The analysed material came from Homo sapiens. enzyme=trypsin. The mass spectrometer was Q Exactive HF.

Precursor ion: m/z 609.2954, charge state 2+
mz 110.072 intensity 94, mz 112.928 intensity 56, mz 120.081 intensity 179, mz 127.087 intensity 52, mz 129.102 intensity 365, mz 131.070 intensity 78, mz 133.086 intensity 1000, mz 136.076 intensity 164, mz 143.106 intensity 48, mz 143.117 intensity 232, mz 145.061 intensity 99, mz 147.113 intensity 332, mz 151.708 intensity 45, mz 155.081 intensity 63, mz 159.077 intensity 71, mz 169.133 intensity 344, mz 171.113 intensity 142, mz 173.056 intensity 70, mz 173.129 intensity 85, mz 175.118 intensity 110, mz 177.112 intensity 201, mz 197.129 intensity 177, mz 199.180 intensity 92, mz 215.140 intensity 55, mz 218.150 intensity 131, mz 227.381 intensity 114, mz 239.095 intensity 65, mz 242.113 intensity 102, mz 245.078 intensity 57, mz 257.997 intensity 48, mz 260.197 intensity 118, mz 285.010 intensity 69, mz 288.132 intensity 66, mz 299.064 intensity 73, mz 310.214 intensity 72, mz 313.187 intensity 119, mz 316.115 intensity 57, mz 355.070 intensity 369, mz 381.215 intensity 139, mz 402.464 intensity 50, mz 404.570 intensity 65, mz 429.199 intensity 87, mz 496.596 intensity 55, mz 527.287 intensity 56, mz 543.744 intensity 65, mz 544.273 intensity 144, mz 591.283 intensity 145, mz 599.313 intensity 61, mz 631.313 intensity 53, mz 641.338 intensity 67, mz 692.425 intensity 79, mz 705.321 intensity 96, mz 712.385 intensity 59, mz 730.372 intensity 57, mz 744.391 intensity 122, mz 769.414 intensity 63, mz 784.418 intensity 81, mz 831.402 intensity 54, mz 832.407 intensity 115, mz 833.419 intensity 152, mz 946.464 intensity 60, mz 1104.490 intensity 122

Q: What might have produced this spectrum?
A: LGTDTWYYAK
Confidence: firm, 99%
Next best: none close

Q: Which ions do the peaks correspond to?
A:
mz,ion
129.102,y1-H2O
136.076,imm(Y)
143.117,a2
147.113,y1
171.113,b2
218.150,y2
381.215,y3
543.744,y9-H2O++
544.273,y4
831.402,y6
1104.490,y9
Likely co-fragmented peptide: SGPVILADEIKNPAM(+15.99)EK, charge 3, m/z 609.99; its peaks: b2 145.061, b3 242.113, y5 591.283, y6 705.321, y7 833.419